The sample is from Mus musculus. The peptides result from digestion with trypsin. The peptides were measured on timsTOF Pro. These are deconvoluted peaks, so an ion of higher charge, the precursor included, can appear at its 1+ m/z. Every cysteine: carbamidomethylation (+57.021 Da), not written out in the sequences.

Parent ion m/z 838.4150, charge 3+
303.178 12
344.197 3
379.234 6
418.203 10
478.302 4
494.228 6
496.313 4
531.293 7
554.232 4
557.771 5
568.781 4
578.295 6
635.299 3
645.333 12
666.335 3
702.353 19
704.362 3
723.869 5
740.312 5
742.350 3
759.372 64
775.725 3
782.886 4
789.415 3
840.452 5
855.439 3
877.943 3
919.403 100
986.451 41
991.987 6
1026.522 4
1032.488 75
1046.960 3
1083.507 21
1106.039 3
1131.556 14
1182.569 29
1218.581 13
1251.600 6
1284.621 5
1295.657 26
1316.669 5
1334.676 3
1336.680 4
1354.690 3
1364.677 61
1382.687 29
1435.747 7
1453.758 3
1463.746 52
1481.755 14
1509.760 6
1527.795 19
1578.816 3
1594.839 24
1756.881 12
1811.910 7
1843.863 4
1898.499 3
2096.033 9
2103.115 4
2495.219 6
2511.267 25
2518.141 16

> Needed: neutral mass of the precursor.
In daltons, 2512.223, from (m/z − 1.00728) × 3.

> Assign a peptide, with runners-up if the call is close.
WHETWVFPVLSVLCGGNLDQR
Confidence: very strong
Other candidates: -

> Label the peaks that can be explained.
919.40: y8, 1032.49: y9, 759.37: y7, 1364.68: b11-H2O, 1463.75: b12-H2O, 986.45: b7, 1382.69: b11, 1182.57: b9, 1295.66: b10, 1594.84: b13, 1083.51: b8, 702.35: y6, 1527.80: y14, 1481.76: b12, 1131.56: y10, 1218.58: y11, 303.18: y2, 1756.88: y16-NH3, 645.33: y5, 418.20: y3, 2096.03: b18, 1811.91: b15, 531.29: y4, 991.99: b17++, 1509.76: y14-H2O, 740.31: b5, 557.77: y10-NH3++, 554.23: b4, 496.31: PVLSV internal, 877.94: b14++, 742.35: y7-NH3, 344.20: VFP internal, 1354.69: a11, 666.34: y12++, 1106.04: b19++, 1453.76: a12

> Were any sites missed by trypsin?
No, none.

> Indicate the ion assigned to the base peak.
The peak at m/z 919.403 is assigned to y8, which represents the last 8 residues (CGGNLDQR), charge 1+.

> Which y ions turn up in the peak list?
y2, y3, y4, y5, y6, y7, y8, y9, y10, y11, y12 and y14.

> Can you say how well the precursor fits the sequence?
Theoretical m/z 838.4180; mass error -3.6 ppm.